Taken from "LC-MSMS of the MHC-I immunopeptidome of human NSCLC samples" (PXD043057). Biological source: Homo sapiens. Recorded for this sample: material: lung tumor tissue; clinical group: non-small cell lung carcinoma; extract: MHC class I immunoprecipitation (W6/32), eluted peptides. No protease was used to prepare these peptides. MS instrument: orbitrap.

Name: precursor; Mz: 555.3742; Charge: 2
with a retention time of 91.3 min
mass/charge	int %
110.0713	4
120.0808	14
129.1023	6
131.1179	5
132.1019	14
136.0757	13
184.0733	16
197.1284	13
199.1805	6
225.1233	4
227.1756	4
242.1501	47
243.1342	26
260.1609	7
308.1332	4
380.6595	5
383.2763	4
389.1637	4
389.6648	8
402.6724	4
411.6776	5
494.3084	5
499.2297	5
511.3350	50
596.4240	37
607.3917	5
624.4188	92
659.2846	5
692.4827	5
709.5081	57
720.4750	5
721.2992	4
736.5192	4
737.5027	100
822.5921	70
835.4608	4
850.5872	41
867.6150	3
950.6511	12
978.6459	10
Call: RLLQLLLQL (prob. 99%)
PTMs: none
Calculated mass: 1108.7332 Da
Error: +0.6 ppm
Explained intensity: 81%
Cleavages seen: 6 of 8
Organism: Homo sapiens
Observed mass: 1108.734 Da
Marked peaks:
132.10 → y1+
260.16 → y2+
383.28 → b3+
511.34 → b4+
624.42 → b5+
737.50 → b6+
850.59 → b7+
978.65 → b8+
242.15 → y2-H2O+
243.13 → y2-NH3+
494.31 → b4-NH3+
607.39 → b5-NH3+
720.48 → b6-NH3+
596.42 → a5+
709.51 → a6+
822.59 → a7+
950.65 → a8+
199.18 → int(LL-CO)
227.18 → int(LL)